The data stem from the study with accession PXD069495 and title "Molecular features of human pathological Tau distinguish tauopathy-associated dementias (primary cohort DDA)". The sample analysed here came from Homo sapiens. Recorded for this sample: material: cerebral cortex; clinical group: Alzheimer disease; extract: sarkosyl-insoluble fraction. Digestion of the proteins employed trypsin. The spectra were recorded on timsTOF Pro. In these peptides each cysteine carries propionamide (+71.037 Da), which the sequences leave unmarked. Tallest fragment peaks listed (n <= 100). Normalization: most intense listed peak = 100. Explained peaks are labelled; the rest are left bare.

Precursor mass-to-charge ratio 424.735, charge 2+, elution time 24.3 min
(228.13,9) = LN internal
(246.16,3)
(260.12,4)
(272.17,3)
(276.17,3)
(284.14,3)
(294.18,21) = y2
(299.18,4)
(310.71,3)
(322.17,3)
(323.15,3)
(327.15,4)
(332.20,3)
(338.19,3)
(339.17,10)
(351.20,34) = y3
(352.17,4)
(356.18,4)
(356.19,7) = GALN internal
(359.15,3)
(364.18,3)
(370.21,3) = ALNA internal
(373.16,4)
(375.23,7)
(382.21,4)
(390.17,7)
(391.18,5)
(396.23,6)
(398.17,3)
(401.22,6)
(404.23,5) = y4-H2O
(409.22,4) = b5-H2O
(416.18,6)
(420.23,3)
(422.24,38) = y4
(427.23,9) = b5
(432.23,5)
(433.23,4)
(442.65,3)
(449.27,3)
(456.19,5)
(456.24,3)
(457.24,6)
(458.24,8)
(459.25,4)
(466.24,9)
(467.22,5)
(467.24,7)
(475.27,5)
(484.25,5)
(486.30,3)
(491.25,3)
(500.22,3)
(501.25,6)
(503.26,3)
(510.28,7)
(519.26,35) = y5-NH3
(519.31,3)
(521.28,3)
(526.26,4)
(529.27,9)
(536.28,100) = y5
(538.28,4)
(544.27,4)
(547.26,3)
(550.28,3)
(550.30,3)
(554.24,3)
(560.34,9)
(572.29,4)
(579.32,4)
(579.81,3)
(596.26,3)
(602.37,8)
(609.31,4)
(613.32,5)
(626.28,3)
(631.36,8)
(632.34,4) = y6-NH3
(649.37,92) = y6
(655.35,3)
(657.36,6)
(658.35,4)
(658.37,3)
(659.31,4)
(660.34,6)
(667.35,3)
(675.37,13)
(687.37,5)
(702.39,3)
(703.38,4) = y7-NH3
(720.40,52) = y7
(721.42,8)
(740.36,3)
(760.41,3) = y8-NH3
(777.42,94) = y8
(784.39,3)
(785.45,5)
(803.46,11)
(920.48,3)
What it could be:
1. AGALNAGFK, 0.99
Mods: none
Molecular formula: C38H61N11O11
Calculated monoisotopic mass: 847.4552 Da
Backbone bonds with an ion: 7 of 8
Source protein: Glial fibrillary acidic protein (GFAP, P14136)
Species: Homo sapiens
Precursor neutral mass: 847.455 Da
Cleavage: one end was not made by the enzyme
Order not shown by the fragments: F8-K9